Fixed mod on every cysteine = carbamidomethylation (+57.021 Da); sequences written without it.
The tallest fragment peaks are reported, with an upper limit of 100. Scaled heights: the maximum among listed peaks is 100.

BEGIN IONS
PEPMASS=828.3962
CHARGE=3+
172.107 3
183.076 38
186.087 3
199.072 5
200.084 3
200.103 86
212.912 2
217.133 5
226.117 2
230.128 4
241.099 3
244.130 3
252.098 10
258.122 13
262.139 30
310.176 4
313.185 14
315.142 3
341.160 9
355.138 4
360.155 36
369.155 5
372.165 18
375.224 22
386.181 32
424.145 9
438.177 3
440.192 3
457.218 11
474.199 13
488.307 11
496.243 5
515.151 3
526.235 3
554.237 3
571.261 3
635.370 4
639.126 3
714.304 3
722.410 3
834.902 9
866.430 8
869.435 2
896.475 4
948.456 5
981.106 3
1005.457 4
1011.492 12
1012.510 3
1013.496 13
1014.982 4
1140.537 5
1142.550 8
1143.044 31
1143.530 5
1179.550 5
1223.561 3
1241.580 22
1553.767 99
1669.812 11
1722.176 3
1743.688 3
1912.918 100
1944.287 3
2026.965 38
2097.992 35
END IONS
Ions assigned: 172.107 (a2), 183.076 (b2-NH3), 186.087 (int(AN)), 200.103 (b2), 230.128 (int(WA-CO)), 244.130 (y2-H2O), 258.122 (int(WA)), 262.139 (y2), 313.185 (int(PSK)), 315.142 (int(QW)), 360.155 (int(PFD)), 369.155 (b3-NH3), 372.165 (int(WAN)), 375.224 (y3), 386.181 (b3), 440.192 (b4-NH3), 457.218 (b4), 474.199 (int(NPFD)), 488.307 (y4), 554.237 (b5-NH3), 571.261 (b5), 635.370 (y5), 722.410 (y6), 834.902 (y15^2), 896.475 (y8), 948.456 (y17-NH3^2), 1005.457 (y18-NH3^2), 1011.492 (y9), 1140.537 (y10), 1142.550 (y20^2), 1223.561 (y11-H2O), 1241.580 (y11), 1553.767 (y14), 1912.918 (y17), 2026.965 (y18), 2097.992 (y19)
Matches:
1. AQWANPFDPSKTEDSSSFLIDK (near certain, 99%)
Modifications: none
Formula: C111H163N27O38
Precursor mass error: +0.6 ppm
Cleavages seen: 15 of 21
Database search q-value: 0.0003
From protein: Thyroxine-binding globulin (SERPINA7, P05543)
Taxon: Homo sapiens
Neutral mass: 2482.167 Da

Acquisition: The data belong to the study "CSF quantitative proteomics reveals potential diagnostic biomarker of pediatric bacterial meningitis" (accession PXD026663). Species of origin: Homo sapiens. The proteins were cleaved with trypsin. MS instrument: Q Exactive. The peak lists were processed by MaxQuant, which moves fragments of known charge to their 1+ m/z.